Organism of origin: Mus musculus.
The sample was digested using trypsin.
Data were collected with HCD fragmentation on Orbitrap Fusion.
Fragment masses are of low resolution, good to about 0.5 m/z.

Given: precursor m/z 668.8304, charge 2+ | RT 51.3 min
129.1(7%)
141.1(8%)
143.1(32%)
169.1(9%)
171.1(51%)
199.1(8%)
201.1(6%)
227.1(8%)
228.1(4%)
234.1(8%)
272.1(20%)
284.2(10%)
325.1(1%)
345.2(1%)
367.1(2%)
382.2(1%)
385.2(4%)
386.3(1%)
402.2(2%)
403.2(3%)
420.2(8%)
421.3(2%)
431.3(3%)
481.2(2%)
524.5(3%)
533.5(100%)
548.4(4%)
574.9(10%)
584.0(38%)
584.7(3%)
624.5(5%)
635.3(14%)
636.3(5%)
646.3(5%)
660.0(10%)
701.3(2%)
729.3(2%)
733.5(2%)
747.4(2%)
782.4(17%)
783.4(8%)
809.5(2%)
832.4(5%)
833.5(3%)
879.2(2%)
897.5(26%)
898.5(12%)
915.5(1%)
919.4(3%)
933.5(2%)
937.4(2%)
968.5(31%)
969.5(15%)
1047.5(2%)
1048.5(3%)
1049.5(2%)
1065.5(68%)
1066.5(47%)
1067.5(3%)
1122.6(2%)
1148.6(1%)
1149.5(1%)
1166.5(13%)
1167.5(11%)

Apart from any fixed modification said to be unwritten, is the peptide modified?
No.

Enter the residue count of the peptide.
Length: 11 residues.

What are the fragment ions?
m/z 272.1: b3
m/z 385.2: y3-H2O
m/z 403.2: y3
m/z 533.5: y8++
m/z 660.0: precursor-H2O++
m/z 782.4: y6
m/z 783.4: y6 M+1
m/z 968.5: y7
m/z 969.5: y7 M+1
m/z 1048.5: y8-NH3
m/z 1049.5: y8-NH3 M+1
m/z 1065.5: y8
m/z 1066.5: y8 M+1

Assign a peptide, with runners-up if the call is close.
AISPWSYELDR [very likely]

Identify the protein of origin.
Interleukin-25 (Il25, Q8VHH8), residues 78 to 88.

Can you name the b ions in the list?
b3.

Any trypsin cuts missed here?
Zero.